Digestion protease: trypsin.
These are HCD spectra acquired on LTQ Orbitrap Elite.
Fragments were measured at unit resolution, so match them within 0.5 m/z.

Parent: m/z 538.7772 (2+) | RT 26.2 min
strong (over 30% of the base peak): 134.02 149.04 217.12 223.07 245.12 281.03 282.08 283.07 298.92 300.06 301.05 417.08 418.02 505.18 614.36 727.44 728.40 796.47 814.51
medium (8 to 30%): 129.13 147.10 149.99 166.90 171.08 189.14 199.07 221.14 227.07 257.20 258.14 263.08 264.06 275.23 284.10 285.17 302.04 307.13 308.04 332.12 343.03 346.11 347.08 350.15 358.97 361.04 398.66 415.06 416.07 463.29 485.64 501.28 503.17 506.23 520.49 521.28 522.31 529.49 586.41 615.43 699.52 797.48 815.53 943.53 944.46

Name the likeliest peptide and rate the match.
KGVSEILSED
Est. probability: 0.99

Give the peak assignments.
134.02 = y1+ | 257.20 = a3+ | 263.08 = y2+ | 285.17 = b3+ | 332.12 = y3-H2O+ | 350.15 = y3+ | 463.29 = y4+ | 501.28 = b5+ | 586.41 = a6+ | 614.36 = b6+ | 615.43 = b6+ isotope | 727.44 = b7+ | 728.40 = b7+ isotope | 796.47 = b8-H2O+ | 814.51 = b8+ | 815.53 = b8+ isotope | 943.53 = b9+ | 944.46 = b9+ isotope

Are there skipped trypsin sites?
1 altogether: after K1.